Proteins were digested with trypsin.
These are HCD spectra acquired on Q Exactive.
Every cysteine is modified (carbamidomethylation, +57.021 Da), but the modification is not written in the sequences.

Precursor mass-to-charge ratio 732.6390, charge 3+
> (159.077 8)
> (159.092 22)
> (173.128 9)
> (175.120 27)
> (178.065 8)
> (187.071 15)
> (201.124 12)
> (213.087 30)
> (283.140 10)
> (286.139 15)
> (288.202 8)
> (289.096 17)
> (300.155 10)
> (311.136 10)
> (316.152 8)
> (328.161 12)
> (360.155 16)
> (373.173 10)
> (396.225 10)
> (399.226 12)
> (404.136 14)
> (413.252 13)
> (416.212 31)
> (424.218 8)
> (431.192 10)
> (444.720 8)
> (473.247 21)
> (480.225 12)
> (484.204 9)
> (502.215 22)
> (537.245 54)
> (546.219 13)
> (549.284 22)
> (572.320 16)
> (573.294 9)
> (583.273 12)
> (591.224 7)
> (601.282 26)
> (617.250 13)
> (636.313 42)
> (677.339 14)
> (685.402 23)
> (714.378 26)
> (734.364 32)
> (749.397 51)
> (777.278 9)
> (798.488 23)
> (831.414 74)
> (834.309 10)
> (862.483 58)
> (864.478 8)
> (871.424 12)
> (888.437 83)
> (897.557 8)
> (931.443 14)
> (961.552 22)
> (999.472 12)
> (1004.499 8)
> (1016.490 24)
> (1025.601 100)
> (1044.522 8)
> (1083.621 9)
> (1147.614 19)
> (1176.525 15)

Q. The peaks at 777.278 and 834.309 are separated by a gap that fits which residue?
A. The peaks are 57.031 apart, matching glycine (G) with residue mass 57.021.

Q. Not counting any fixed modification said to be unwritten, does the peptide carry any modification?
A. No, nothing to report.

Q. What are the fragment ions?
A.
mz,ion
175.120,y1 +R
288.202,y2 +L
549.284,y4 +CT
677.339,y5 +Q
734.364,y6 +G
831.414,y7 +P
416.212,y7^2
888.437,y8 +G
444.720,y8^2
1016.490,y9 +Q
1176.525,y10 +C
187.071,b2 +AD
546.219,b5 +PDF
617.250,b6 +A
777.278,b7 +C
834.309,b8 +G
871.424,y8-NH3
999.472,y9-NH3
159.077,a2
283.140,int. QGP
289.096,int. ACG
360.155,int. PDF
404.136,int. CGW
431.192,int. PDFA
591.224,int. PDFAC
159.092,W immonium

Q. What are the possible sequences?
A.
  ADPDFACGWCQGPGQCTLR	99%
Looks chimeric with: SDIGEVILVGGM[Oxidation]TR/2 at m/z 731.88, with b3 316.152, b4 373.173, y4 480.225, b5 502.215, y5 537.245, b6 601.282, y6 636.313, y7 749.397, y8 862.483, y9 961.552, y11 1147.614